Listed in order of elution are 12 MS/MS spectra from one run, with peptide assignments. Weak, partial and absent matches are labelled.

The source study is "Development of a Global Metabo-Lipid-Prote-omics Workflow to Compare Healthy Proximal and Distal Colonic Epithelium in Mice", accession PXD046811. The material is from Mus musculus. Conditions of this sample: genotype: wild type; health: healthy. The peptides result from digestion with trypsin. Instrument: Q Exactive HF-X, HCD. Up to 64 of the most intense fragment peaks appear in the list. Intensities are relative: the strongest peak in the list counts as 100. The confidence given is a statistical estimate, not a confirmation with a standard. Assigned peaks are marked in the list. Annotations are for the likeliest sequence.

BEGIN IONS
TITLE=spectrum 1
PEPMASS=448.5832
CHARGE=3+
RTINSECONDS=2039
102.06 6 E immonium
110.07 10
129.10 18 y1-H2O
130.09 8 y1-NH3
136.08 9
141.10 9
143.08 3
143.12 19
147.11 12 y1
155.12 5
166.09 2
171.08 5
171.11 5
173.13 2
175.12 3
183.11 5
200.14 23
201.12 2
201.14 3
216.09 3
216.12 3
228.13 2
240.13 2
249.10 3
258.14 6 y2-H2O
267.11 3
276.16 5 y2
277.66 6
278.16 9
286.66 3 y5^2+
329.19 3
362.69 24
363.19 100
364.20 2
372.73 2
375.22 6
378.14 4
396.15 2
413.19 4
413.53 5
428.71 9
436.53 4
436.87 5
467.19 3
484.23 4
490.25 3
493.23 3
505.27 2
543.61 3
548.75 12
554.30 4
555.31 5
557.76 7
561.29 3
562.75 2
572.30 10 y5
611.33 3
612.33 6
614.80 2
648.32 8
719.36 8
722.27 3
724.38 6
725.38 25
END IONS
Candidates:
* KMGDKVLPAQEK, probable, 90%
Cleavages seen: 3 of 11 | Taxon: Mus musculus

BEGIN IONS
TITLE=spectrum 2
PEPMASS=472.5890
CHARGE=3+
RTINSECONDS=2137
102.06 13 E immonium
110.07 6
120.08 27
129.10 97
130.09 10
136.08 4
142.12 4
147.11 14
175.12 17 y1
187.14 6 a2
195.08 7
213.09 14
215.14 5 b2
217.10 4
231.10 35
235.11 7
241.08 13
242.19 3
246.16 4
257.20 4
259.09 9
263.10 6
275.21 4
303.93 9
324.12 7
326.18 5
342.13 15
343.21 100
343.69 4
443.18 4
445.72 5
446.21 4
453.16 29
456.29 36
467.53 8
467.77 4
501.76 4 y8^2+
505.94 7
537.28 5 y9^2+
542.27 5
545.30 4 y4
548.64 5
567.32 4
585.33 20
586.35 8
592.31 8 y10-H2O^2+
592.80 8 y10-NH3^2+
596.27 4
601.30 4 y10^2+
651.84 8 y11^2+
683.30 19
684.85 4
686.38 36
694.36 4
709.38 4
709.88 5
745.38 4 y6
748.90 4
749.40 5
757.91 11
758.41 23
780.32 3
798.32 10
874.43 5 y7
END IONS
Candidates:
* LTQAKEEAEQIR, probable, 90%
Cleavages seen: 8 of 11 | Taxon: Mus musculus

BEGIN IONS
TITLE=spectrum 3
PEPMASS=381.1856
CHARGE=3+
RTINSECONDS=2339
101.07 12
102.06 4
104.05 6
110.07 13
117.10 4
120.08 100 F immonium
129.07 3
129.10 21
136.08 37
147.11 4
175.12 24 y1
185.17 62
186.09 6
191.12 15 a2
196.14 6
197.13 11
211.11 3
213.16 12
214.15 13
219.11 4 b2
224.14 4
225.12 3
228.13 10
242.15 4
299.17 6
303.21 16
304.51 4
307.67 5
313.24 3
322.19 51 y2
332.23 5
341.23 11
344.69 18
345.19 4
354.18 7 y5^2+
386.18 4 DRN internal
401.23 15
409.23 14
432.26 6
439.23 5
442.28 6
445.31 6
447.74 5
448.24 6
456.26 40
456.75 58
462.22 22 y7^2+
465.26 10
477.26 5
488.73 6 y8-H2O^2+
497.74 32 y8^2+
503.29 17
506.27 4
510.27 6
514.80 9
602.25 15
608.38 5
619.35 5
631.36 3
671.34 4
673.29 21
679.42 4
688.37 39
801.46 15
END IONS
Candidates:
* FATDRNDFR, secure, 99%
Cleavages seen: 5 of 8 | Taxon: Mus musculus
Likely co-fragmented peptide: LVQLGQAEKR (3+, m/z 381.23): 213.16 b2, 303.21 y2, 432.26 y3, 503.29 y4, 631.36 y5, 688.37 y6, 801.46 y7

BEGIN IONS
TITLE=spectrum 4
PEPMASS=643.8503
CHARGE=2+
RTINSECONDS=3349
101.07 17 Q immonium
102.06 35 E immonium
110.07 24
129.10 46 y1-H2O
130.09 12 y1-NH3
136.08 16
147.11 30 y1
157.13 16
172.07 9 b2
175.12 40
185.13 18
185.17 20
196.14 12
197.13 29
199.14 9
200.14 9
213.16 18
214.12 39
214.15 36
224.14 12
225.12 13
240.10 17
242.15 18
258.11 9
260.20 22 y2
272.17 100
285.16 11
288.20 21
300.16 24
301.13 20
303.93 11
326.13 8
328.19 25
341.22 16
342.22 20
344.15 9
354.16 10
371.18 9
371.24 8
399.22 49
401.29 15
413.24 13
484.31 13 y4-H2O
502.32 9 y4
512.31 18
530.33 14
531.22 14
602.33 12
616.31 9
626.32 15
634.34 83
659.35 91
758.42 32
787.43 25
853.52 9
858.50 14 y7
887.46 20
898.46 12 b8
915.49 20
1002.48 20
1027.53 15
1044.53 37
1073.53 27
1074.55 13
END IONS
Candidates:
* NGEKLQDLELK, probable, 90%
Cleavages seen: 6 of 10 | Taxon: Mus musculus
Likely co-fragmented peptide: VNADEVGGEALGR (2+, m/z 643.82): 175.12 y1, 214.12 b2, 285.16 b3, 602.33 y6, 758.42 y8, 887.46 y9, 1002.48 y10

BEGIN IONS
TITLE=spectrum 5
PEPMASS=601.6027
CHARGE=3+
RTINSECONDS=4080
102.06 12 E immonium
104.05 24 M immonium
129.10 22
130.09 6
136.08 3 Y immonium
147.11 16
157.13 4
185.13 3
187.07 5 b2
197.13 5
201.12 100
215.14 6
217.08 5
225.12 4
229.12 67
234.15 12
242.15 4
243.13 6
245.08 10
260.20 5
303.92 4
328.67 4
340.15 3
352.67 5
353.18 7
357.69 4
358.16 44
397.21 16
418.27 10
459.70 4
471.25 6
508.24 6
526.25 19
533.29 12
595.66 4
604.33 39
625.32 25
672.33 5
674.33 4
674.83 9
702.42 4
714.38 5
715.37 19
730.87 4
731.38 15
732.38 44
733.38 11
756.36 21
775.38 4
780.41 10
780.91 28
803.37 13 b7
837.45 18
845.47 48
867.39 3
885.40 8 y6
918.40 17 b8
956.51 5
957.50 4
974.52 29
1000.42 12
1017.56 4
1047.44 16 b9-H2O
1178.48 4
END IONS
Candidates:
* DALDM[Oxidation]LQDFYDRER, outside chance, 35%
Likely co-fragmented peptide: DLELQADSAIK (2+, m/z 601.82): 147.11 y1, 229.12 b2, 260.20 y2, 358.16 b3, 418.27 y4, 471.25 b4, 533.29 y5, 604.33 y6, 732.38 y7, 845.47 y8, 974.52 y9

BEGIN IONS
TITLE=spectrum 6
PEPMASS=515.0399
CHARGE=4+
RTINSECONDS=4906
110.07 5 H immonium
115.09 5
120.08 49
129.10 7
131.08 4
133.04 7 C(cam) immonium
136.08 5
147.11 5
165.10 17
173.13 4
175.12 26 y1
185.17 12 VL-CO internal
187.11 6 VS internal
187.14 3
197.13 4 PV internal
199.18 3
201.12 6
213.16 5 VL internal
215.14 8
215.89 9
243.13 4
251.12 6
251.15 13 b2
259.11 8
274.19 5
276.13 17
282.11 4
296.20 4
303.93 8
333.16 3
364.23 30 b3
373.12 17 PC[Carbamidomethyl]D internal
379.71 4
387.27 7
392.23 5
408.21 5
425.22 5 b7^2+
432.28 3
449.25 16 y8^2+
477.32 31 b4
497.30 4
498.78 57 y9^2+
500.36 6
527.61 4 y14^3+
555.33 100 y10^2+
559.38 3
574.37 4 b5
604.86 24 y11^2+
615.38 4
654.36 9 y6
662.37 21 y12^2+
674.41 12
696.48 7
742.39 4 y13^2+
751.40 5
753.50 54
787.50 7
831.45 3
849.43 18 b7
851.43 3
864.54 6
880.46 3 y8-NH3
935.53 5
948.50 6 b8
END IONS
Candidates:
* LHLLPC[Carbamidomethyl]DVLVSRPAPVDR, secure, 99%
Cleavages seen: 11 of 17 | Taxon: Mus musculus
Likely co-fragmented peptide: FQGPVLLVR (2+, m/z 514.82): 274.19 y2, 276.13 b2, 333.16 b3, 387.27 y3, 500.36 y4, 696.48 y6, 753.50 y7

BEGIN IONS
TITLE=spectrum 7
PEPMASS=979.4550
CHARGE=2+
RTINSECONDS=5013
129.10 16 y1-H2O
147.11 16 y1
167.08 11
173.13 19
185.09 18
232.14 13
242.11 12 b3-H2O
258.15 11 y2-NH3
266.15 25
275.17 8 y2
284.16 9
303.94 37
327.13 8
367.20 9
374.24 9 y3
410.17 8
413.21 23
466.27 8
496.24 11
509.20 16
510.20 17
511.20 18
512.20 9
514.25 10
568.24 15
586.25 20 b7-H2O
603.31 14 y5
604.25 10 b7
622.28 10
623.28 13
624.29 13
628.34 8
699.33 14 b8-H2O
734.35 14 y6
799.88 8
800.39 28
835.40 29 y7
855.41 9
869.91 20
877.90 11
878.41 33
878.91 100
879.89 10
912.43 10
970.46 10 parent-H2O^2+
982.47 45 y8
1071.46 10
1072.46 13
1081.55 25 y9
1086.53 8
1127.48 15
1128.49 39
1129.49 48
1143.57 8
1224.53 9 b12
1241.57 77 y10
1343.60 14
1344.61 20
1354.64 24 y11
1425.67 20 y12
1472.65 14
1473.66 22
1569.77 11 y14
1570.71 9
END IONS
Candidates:
* GTTEGSAIC[Carbamidomethyl]VFTMNDVQK, secure, 99%
Cleavages seen: 12 of 17 | Taxon: Mus musculus

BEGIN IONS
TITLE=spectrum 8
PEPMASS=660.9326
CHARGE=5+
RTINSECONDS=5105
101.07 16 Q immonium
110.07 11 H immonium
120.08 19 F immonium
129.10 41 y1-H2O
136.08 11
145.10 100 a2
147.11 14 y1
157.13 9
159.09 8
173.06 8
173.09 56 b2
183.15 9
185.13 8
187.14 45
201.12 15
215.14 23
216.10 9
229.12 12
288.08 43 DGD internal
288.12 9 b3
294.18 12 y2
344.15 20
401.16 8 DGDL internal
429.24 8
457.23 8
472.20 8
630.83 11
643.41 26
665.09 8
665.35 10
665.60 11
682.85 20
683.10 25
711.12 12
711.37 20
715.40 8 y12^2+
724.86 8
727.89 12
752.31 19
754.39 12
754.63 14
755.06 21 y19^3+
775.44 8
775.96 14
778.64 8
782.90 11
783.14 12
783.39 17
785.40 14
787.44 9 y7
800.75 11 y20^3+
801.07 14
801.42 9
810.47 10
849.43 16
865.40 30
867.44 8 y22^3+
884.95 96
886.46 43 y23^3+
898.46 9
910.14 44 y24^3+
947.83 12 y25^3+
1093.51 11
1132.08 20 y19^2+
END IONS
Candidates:
* TADGDLAGTVHPQLQDHDFEPLRPGEPIFK, probable, 90%
Cleavages seen: 12 of 29 | Taxon: Mus musculus
Likely co-fragmented peptide: LDDILTDMEEK (2+, m/z 661.31): 229.12 b2, 344.15 b3, 457.23 b4, 865.40 y7, 1093.51 y9

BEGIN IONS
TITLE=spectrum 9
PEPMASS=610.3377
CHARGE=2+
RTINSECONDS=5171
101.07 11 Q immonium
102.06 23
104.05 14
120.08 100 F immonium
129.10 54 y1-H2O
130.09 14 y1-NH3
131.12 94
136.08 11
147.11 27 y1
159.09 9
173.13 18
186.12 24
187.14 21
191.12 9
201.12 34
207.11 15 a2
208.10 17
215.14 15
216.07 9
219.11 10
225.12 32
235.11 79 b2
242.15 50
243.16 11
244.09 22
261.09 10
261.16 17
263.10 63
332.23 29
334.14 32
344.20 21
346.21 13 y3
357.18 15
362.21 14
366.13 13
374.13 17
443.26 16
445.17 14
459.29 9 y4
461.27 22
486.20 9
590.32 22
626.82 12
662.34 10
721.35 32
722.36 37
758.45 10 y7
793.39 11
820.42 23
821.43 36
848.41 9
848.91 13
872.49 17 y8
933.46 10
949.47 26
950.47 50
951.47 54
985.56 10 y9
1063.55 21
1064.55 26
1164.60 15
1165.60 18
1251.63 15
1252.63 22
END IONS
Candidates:
* FSLNDALLAQK, secure, 99%
Cleavages seen: 6 of 10 | Taxon: Mus musculus
Likely co-fragmented peptide: LQDFASTIEVMEEGKK (3+, m/z 608.97): 242.15 b2, 332.23 y3, 357.18 b3, 461.27 y4, 590.32 y5, 721.35 y6, 820.42 y7, 949.47 y8

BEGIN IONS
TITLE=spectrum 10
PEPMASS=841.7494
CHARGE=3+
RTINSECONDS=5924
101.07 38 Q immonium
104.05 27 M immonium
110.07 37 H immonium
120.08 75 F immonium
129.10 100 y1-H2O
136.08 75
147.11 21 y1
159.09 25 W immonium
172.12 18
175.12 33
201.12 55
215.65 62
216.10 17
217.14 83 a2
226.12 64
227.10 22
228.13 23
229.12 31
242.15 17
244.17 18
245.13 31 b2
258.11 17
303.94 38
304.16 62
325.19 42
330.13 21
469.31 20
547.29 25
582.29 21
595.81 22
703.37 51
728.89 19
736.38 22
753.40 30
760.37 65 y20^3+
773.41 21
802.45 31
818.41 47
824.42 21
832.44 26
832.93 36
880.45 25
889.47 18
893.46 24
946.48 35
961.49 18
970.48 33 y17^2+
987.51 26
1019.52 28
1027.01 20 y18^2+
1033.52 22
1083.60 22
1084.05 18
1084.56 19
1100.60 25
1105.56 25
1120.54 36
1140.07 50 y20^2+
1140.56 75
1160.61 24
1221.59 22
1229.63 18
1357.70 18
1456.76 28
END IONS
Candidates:
* MLPELFQC[Carbamidomethyl]HGSADNLVLHAWGK, uncertain, 60%

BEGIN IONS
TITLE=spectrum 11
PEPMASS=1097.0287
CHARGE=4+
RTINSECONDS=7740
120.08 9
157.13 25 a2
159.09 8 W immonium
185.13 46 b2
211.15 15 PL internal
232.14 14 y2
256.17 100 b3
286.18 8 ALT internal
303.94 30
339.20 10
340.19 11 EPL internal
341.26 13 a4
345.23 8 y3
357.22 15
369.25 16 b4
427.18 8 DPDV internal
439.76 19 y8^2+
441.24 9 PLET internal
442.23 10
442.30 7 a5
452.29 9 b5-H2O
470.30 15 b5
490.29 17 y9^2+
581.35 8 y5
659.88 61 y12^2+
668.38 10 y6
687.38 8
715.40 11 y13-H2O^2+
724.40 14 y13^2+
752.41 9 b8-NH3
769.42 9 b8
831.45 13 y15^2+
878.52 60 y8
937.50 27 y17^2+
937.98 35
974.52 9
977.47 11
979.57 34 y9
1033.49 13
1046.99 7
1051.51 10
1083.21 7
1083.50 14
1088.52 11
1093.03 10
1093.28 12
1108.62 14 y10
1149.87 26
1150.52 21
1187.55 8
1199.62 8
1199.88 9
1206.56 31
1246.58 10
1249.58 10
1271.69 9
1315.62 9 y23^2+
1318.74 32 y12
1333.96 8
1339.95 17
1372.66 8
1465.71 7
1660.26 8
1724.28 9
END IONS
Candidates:
* ALALTGNQGIEAAMDWLMEHEDDPDVDEPLETPLSHVLGR, probable, 90%
Cleavages seen: 17 of 39 | Taxon: Mus musculus

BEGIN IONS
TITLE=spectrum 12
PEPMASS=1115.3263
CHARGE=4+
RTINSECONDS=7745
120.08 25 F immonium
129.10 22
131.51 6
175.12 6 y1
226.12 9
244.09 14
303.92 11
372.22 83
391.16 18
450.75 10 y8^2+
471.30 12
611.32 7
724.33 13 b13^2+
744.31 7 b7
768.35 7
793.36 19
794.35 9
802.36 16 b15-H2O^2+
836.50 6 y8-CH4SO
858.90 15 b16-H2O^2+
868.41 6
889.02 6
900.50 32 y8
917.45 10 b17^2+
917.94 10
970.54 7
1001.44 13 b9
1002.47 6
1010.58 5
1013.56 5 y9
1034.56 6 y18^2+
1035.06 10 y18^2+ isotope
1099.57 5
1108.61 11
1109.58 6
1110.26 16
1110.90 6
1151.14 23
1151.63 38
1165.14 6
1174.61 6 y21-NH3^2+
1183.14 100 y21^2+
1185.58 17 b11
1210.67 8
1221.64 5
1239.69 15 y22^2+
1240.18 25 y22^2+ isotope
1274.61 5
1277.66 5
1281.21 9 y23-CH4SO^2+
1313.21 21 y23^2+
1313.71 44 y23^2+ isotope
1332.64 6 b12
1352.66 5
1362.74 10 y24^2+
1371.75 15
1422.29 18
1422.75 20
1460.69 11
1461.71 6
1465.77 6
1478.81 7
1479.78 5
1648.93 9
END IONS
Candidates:
* AADEDELKEIAFDSSLVFIPAEFRPAPLQNMLPSLM[Oxidation]APLR, probable, 90%
Cleavages seen: 13 of 39 | Taxon: Mus musculus